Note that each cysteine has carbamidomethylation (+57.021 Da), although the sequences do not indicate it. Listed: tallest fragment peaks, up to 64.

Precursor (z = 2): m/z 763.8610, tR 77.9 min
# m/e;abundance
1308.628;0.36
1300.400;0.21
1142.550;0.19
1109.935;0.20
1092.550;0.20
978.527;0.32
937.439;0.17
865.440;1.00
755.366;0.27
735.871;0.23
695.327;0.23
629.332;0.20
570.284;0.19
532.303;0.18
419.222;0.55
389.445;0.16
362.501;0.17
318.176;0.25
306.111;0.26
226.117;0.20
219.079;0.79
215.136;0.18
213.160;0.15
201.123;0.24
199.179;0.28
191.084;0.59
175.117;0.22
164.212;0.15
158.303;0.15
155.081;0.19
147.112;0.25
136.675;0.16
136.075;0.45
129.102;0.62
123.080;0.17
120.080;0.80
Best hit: M[Oxidation]ASENLGEFLTGNK
Match confidence: toss-up, 50%
Other candidates: M[Oxidation]ASENLGEFITGNK, toss-up, 50%
These differ only by I and L, which have the same mass.
Precursor neutral mass: 1525.707 Da
Assigned peaks for the first candidate: 147.112 -> y1, 318.176 -> y3, 419.222 -> y4, 532.303 -> y5, 865.440 -> y8, 978.527 -> y9, 1092.550 -> y10, 1308.628 -> y12, 219.079 -> b2, 306.111 -> b3, 129.102 -> y1-H2O, 155.081 -> b2-CH4SO, 191.084 -> a2, 215.136 -> int LT, 120.080 -> immonium F

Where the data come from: Experimental condition: organism: bacterioplankton community (unclassified bacteria); material: seawater, 0.2-3 µm filter fraction (free-living bacteria); setting: coastal North Sea, 1 m depth, spring phytoplankton bloom; time: sampling day 7; time of day: 9 pm (late); fraction: gel slice 19. Enzymatic digestion was performed using trypsin. The spectra come from Q Exactive, and fragmentation was by HCD.